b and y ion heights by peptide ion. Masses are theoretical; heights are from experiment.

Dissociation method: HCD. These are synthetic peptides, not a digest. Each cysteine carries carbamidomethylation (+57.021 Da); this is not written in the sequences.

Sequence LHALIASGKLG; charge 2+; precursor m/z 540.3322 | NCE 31
189.123[100] y2;251.150[1000] b2
317.218[70] y3;322.187[540] b3
374.240[80] y4;435.271[250] b4
446.274[150] b9^2;461.272[110] y5
483.790[450] y10^2;502.816[200] b10^2
532.309[230] y6;548.355[190] b5
619.393[130] b6;645.393[200] y7
706.425[90] b7;758.477[170] y8
763.446[100] b8;829.514[500] y9
891.541[70] b9

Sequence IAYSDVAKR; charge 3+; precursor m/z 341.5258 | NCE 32
175.119[360] y1;185.128[50] b2
237.163[50] y4^2;294.677[40] y5^2
303.214[80] y2;338.193[120] y6^2
374.251[320] y3;419.725[70] y7^2
473.319[600] y4;588.346[350] y5
675.378[1000] y6;838.442[60] y7

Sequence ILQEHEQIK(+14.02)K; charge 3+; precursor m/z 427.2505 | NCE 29
147.113[40] y1;227.175[80] b2
289.223[70] y2;398.737[160] y6^2
402.307[30] y3;463.259[110] y7^2
527.288[300] y8^2;530.366[70] y4
583.830[1000] y9^2;659.409[100] y5
796.468[120] y6;878.437[40] b7
925.510[100] y7

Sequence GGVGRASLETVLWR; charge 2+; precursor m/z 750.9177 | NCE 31
175.119[1000] y1;214.119[100] b3
271.140[70] b4;361.198[190] y2
427.241[280] b5;464.746[90] b10^2
474.282[170] y3;498.278[60] b6
514.280[50] b11^2;573.351[100] y4
585.310[40] b7;663.862[70] b13^2
674.398[490] y5;693.896[60] y12^2
698.394[70] b8;803.441[240] y6
827.437[450] b9;916.525[190] y7
928.485[150] b10;1003.557[310] y8
1027.553[380] b11;1074.594[530] y9
1140.637[550] b12;1326.716[320] b13

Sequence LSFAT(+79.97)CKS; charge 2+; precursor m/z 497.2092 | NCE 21
106.050[30] y1;201.123[720] b2
234.145[30] y2;394.175[110] y3
397.151[580] y6^2;419.229[90] b4
440.667[110] y7^2;444.688[80] b7^2
575.190[130] y4;646.227[270] y5
793.295[1000] y6;880.327[670] y7
888.369[30] b7